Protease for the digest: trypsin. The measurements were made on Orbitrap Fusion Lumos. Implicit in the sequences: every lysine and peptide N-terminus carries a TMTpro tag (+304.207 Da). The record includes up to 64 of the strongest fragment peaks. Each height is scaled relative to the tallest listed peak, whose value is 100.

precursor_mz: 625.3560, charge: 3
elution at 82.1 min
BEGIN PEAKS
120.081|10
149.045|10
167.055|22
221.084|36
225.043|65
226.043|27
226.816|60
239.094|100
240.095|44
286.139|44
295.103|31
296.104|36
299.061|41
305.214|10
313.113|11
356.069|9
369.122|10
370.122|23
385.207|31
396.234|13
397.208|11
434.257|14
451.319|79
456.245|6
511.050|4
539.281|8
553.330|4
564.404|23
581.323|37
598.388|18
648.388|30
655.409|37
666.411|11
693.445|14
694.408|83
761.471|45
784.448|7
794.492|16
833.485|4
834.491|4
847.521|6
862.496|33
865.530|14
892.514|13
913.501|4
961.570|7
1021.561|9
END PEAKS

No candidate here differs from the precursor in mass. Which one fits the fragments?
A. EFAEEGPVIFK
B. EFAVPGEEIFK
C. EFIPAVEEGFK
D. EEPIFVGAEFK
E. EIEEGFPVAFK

The answer is EFIPAVEEGFK, option C.

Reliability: 99%
Labelled peaks:
| m/z | ion |
|---|---|
| 694.408 | b3 |
| 451.319 | y1 |
| 581.323 | b2 |
| 655.409 | y3 |
| 862.496 | b5 |
| 598.388 | y2 |
| 434.257 | b1 |
| 397.208 | PAVE internal |
| 666.411 | a3 |
| 120.081 | immonium F |
| 305.214 | cleaved tag |
| 784.448 | y4 |
| 961.570 | b6 |
| 913.501 | y5 |
| 553.330 | a2 |